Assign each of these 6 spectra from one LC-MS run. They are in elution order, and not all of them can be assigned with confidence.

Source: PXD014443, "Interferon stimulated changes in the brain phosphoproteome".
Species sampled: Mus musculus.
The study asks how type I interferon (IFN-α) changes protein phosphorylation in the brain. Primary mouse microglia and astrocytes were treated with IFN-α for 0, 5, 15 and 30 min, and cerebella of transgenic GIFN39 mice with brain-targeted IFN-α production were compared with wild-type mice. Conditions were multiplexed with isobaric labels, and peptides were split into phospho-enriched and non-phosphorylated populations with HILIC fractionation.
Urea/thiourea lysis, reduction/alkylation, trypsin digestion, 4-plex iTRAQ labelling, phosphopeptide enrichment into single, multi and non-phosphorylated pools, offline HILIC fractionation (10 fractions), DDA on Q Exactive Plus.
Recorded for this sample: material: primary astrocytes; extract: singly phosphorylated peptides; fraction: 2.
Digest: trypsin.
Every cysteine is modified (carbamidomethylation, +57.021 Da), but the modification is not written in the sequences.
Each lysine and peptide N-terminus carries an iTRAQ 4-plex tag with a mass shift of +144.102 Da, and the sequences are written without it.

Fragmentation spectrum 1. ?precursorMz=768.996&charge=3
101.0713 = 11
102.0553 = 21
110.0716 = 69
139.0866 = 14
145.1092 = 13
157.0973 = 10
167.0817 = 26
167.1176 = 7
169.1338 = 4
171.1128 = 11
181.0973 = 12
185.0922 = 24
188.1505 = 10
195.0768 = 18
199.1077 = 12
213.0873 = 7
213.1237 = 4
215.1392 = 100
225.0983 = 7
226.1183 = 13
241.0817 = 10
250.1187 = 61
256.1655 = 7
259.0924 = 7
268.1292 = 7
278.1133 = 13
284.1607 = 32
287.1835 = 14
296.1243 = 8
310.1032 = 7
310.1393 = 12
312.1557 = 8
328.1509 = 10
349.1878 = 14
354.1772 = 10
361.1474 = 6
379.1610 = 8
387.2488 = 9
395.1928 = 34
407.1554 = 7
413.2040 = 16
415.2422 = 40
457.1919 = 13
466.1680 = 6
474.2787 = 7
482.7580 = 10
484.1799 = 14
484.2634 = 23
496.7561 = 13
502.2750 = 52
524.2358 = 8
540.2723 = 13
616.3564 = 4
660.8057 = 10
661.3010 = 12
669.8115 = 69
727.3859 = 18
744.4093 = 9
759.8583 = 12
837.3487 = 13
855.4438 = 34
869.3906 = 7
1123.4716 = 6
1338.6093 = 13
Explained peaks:
mz,ion
215.1392,y_2
287.1835,b_2
415.2422,b_3
502.2750,b_4
727.3859,b_6
855.4438,b_7
496.7561,b_8++
540.2723,b_9++
1338.6093,b_12
669.8115,b_12++
284.1607,y_3-H3PO4
413.2040,y_4-H3PO4
869.3906,y_8-H3PO4
484.2634,b_4-H2O
660.8057,b_12-H2O++
661.3010,b_12-NH3++
759.8583,b_14-H2O++
188.1505,a_1
387.2488,a_3
474.2787,a_4
157.0973,internal-SP-CO
167.0817,internal-SP-H2O
171.1128,internal-PT-CO
181.0973,internal-PT-H2O
185.0922,internal-SP
199.1077,internal-PT
213.0873,internal-DP
225.0983,internal-HS
226.1183,internal-PQ
241.0817,internal-EE-H2O
259.0924,internal-EE
310.1393,internal-PTE-H2O
328.1509,internal-PTE
354.1772,internal-PQQ
457.1919,internal-PTEE
101.0713,immonium Q
102.0553,immonium E
110.0716,immonium H
145.1092,whole tag
Peptide call: AAQSPQQHSSGDPTEEES(+79.97)PV [0.80]; else AAQSPQQHSSGDPT(+79.97)EEESPV [0.20]
These differ only in where the modification sits.

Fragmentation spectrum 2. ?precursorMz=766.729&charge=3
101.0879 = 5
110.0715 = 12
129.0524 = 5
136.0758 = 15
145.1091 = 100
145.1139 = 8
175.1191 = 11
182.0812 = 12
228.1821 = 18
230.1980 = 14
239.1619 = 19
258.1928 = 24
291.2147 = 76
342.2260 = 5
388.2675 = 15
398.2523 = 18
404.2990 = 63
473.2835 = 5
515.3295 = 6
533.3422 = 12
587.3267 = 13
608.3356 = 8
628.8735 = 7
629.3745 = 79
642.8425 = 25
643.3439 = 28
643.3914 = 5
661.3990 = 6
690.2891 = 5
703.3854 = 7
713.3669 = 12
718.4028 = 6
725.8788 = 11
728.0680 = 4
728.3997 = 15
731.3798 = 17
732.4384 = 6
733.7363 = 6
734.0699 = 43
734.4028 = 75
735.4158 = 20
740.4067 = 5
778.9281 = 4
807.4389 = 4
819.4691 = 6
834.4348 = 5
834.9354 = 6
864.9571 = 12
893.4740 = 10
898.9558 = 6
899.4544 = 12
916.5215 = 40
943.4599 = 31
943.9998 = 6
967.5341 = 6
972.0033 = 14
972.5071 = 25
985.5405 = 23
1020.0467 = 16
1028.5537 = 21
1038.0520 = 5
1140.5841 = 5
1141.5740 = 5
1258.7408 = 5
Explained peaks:
mz,ion
291.2147,y_1
404.2990,y_2
533.3422,y_3
661.3990,y_4
732.4384,y_5
819.4691,y_6
916.5215,y_7
258.1928,b_1
473.2835,b_4
587.3267,b_6
731.3798,b_8
943.4599,b_10
608.3356,b_11++
515.3295,y_3-H2O
643.3914,y_4-H2O
985.5405,y_8-H3PO4
629.3745,y_9-H3PO4++
735.4158,y_11-H3PO4++
778.9281,y_12-H3PO4++
807.4389,y_13-H3PO4++
972.0033,y_18-H3PO4++
398.2523,b_3-H2O
713.3669,b_8-H2O
642.8425,b_12-H3PO4++
834.4348,b_16-H3PO4++
898.9558,b_17-H3PO4++
230.1980,a_1
388.2675,a_3
703.3854,a_8
734.0699,precursor-H3PO4+++
145.1091,whole tag
643.3439,b_12-H3PO4++ isotope
734.4028,precursor-H3PO4+++ isotope
834.9354,b_16-H3PO4++ isotope
899.4544,b_17-H3PO4++ isotope
972.5071,y_18-H3PO4++ isotope
Peptide call: LGTGGGGSPDKS(+79.97)PSAQELK [0.99]
PTMs: phosphorylation on S12
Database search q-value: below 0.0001

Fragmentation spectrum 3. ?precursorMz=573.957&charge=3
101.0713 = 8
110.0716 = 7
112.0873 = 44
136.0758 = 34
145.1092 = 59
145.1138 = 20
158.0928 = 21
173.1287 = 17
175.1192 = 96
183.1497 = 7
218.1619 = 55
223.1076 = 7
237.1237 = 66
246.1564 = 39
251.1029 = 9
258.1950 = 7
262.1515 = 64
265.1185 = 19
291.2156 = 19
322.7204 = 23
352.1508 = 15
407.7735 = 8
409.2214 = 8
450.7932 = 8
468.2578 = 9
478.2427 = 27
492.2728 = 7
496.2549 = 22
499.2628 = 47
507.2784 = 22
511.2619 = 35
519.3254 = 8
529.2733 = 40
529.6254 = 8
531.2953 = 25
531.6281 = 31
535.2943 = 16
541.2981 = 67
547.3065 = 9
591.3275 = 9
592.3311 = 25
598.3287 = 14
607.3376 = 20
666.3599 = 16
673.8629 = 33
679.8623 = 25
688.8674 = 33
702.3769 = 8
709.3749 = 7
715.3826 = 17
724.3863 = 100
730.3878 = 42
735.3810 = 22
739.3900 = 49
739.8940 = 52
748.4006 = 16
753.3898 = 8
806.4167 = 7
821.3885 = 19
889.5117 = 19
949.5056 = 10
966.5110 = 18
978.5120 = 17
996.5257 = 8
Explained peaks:
mz,ion
175.1192,y_1
262.1515,y_2
246.1564,b_1
409.2214,b_2
496.2549,b_3
666.3599,b_5
753.3898,b_6
547.3065,b_9++
158.0928,y_1-NH3
529.2733,y_5-H3PO4
507.2784,y_10-H3PO4++
607.3376,y_12-H3PO4++
688.8674,y_13-H3PO4++
478.2427,b_3-H2O
591.3275,b_4-H2O
735.3810,b_6-H2O
806.4167,b_7-H2O
724.3863,b_13-H3PO4++
218.1619,a_1
468.2578,a_3
541.2981,precursor-H3PO4+++
223.1076,internal-YS-CO
251.1029,internal-YS
112.0873,immonium R-NH3
136.0758,immonium Y
145.1092,whole tag
Peptide call: TYSLGSALRPST(+79.97)SR [0.60]; else TYSLGSALRPS(+79.97)TSR [0.20]; else TYSLGSALRPSTS(+79.97)R [0.20]
These differ only in where the modification sits.

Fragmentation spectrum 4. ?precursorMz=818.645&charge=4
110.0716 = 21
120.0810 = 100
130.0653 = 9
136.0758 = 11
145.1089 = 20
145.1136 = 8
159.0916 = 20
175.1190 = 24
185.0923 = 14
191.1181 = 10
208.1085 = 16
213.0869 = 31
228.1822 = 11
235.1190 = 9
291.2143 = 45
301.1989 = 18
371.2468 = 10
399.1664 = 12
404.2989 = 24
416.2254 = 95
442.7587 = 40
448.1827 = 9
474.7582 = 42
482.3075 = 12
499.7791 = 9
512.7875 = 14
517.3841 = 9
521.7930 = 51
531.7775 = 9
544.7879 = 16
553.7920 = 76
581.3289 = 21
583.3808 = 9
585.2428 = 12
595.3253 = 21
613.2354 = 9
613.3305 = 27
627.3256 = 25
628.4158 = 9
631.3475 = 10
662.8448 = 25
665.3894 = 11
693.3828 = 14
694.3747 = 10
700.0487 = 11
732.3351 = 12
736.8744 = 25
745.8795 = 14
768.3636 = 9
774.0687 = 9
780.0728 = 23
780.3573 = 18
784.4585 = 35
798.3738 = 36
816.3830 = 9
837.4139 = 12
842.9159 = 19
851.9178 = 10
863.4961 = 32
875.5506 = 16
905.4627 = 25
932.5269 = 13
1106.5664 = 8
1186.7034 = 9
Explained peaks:
mz,ion
175.1190,y_1
416.2254,y_4
665.3894,b_3
474.7582,b_6++
1106.5664,b_8
553.7920,b_8++
627.3256,b_9++
662.8448,b_10++
798.3738,y_8-H3PO4
745.8795,y_12-H3PO4++
851.9178,y_14-H3PO4++
544.7879,b_8-H2O++
399.1664,internal-PDW
693.3828,internal-WAYK
905.4627,internal-PDWAYK
120.0810,immonium F
136.0758,immonium Y
159.0916,immonium W
145.1089,whole tag
Peptide call: M(+15.99)KTPADTGFAFPDWAYKPESS(+79.97)PGSR [0.75]; else M(+15.99)KTPADTGFAFPDWAYKPES(+79.97)SPGSR [0.10]
These differ only in where the modification sits.

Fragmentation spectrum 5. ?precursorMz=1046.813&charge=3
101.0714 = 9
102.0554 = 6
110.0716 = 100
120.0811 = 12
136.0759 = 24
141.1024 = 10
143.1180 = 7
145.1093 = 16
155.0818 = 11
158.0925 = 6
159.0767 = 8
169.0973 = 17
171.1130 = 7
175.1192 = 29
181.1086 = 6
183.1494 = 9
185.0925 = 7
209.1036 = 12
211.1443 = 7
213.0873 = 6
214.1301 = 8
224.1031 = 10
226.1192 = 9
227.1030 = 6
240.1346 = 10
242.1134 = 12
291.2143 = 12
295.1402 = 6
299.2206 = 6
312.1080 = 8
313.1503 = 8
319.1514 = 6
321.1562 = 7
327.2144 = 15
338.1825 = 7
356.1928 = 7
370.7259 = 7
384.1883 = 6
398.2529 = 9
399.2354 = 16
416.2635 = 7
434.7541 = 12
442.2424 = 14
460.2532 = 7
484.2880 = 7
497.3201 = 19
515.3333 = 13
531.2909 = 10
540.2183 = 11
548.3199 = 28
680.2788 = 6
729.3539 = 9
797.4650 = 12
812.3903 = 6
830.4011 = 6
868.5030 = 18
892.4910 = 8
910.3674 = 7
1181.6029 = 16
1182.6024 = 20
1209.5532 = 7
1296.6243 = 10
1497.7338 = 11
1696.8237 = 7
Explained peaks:
mz,ion
175.1192,y_1
338.1825,y_2
548.3199,y_4
892.4910,y_8
1181.6029,y_11
1296.6243,y_12
312.1080,b_1
540.2183,b_3
158.0925,y_1-NH3
321.1562,y_2-NH3
531.2909,y_4-NH3
327.2144,b_2-H3PO4
442.2424,b_3-H3PO4
680.2788,b_5-H2O
729.3539,b_6-H3PO4
830.4011,b_7-H3PO4
910.3674,b_7-H2O
159.0767,internal-SA
181.1086,internal-HA-CO
183.1494,internal-IP-CO
209.1036,internal-HA
211.1443,internal-IP
101.0714,immonium Q
102.0554,immonium E
110.0716,immonium H
136.0759,immonium Y
145.1093,whole tag
1182.6024,y_11 isotope
Peptide call: S(+79.97)LDSAETYSQHAQSLDGTMGSSIPLYR [0.90]
PTMs: phosphorylation on S1
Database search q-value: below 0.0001

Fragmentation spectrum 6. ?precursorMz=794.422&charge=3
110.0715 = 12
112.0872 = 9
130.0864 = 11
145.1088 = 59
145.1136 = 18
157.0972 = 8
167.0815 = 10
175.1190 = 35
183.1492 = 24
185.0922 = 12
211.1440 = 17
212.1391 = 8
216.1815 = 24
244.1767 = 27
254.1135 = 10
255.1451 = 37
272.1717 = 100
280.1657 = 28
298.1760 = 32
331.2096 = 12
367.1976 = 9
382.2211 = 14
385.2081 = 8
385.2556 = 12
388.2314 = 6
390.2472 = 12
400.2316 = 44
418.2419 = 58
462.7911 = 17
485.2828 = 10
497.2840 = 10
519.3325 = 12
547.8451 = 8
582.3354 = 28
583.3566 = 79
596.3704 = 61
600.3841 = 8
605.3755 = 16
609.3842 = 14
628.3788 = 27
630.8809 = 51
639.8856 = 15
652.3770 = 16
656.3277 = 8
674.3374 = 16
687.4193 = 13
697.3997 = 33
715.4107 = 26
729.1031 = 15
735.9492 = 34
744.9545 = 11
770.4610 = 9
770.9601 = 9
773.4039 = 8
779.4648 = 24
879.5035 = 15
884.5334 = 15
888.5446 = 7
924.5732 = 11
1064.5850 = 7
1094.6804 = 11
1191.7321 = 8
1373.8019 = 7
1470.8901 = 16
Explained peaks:
mz,ion
175.1190,y_1
272.1717,y_2
385.2556,y_3
583.3566,y_5
244.1767,b_1
331.2096,b_2
418.2419,b_3
628.3788,b_5
255.1451,y_2-NH3
652.3770,y_6-H3PO4
924.5732,y_7-H3PO4
462.7911,y_7-H3PO4++
519.3325,y_8-H3PO4++
1094.6804,y_9-H3PO4
547.8451,y_9-H3PO4++
1191.7321,y_10-H3PO4
596.3704,y_10-H3PO4++
639.8856,y_11-H3PO4++
744.9545,y_13-H3PO4++
400.2316,b_3-H2O
497.2840,b_4-H2O
697.3997,b_6-H3PO4
216.1815,a_1
390.2472,a_3
600.3841,a_5
157.0972,internal-SP-CO
167.0815,internal-SP-H2O
183.1492,internal-PL-CO
185.0922,internal-SP
211.1440,internal-PL
280.1657,internal-SPL-H2O
298.1760,internal-SPL
385.2081,internal-SSPL
112.0872,immonium R-NH3
145.1088,whole tag
Peptide call: VSSPLS(+79.97)PLSPGIKS(+79.97)PTIPR [0.85]; else VSSPLSPLS(+79.97)PGIKS(+79.97)PTIPR [0.15]
These differ only in where the modification sits.
PTMs: phosphorylation on S6 and phosphorylation on S14